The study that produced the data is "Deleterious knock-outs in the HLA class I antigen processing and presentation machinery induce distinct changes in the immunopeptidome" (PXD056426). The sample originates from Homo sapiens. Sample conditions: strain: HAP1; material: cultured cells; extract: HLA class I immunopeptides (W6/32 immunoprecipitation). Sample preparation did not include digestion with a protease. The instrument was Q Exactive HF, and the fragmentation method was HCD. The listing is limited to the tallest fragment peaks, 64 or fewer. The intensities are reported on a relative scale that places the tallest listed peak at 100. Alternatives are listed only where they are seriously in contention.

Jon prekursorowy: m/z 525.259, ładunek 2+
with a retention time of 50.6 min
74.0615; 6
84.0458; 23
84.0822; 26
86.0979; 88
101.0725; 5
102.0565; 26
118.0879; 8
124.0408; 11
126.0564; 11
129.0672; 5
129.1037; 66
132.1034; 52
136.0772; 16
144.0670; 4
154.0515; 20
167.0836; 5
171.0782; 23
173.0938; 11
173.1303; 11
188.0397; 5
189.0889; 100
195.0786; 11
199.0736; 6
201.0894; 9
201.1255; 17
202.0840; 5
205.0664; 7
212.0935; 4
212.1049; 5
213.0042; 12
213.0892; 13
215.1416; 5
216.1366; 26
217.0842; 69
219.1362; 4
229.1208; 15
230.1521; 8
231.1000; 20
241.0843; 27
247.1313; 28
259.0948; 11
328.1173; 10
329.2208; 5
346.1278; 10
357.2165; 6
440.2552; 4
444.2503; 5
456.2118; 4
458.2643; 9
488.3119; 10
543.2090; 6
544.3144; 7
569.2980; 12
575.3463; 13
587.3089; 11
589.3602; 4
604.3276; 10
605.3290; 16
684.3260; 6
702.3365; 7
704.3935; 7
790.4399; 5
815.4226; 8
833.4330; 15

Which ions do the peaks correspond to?
y_1+ at 132.1034; y_2+ at 247.1313; y_4+ at 488.3119; y_5+ at 575.3463; y_6+ at 704.3935; y_7+ at 833.4330; b_2+ at 217.0842; b_3+ at 346.1278; y_2-H2O+ at 229.1208; y_7-H2O+ at 815.4226; b_2-H2O+ at 199.0736; b_3-H2O+ at 328.1173; a_2+ at 189.0889; internal-SK at 216.1366; internal-EE-CO at 231.1000; internal-EE-H2O at 241.0843; internal-EE at 259.0948; internal-SKI at 329.2208; internal-KID at 357.2165; internal-SKID at 444.2503; internal-ESKI at 458.2643; immonium E-H2O at 84.0458; immonium K-NH3 at 84.0822; immonium L/I at 86.0979; immonium E at 102.0565

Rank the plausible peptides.
SEEESKIDL (prob. 99%)

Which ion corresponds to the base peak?
The annotation at m/z 189.0889 is a_2+, which stands for the first 2 residues (SE), charge 1+, minus CO.

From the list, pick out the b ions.
b2 and b3.

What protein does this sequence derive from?
Tyrosine--tRNA ligase, cytoplasmic (YARS1, P54577), residues 226 to 234.